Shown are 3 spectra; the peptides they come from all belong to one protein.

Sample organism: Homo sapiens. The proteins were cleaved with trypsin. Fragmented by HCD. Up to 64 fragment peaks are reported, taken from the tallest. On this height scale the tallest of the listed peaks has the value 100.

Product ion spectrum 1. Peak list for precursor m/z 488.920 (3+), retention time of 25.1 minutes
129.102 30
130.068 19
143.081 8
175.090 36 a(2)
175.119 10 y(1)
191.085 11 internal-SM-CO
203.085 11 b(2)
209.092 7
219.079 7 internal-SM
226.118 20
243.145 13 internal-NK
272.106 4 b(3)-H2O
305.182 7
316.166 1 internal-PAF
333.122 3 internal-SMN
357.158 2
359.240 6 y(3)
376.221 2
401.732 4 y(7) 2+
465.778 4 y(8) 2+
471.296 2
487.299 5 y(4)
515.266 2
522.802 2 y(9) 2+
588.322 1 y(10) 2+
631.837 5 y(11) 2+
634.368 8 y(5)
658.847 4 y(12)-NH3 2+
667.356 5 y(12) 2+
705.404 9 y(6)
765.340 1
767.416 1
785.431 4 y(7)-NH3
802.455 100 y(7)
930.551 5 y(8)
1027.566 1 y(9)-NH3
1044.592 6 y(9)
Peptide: MASMNKPAFQAIR
P(correct): 0.99

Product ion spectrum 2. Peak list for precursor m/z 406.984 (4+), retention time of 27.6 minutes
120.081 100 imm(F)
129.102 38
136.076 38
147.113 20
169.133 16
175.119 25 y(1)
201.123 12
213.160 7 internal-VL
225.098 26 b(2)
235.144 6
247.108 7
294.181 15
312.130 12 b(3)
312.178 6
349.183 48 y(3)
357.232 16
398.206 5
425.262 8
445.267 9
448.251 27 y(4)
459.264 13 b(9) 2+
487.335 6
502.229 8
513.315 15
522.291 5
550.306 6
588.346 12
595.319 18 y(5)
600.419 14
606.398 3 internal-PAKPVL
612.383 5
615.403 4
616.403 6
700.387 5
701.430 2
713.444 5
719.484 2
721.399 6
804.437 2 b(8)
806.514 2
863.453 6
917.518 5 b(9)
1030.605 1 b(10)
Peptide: SHSPAKPVLIFVSSR
P(correct): 0.99

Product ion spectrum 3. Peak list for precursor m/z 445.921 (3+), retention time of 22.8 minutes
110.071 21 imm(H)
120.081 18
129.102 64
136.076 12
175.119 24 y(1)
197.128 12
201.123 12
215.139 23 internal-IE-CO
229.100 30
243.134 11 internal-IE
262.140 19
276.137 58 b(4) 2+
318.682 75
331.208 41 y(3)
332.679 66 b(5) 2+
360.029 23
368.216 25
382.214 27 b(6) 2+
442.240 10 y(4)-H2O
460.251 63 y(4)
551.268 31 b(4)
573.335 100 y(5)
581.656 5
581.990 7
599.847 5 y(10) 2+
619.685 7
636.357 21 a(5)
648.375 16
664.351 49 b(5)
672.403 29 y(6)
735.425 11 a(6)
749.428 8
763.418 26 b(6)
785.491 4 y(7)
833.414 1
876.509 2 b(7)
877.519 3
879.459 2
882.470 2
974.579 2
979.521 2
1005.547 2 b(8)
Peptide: HREQLVIEVGR
P(correct): 0.99

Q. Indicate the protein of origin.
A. Activating signal cointegrator 1 complex subunit 3 (ASCC3, Q8N3C0).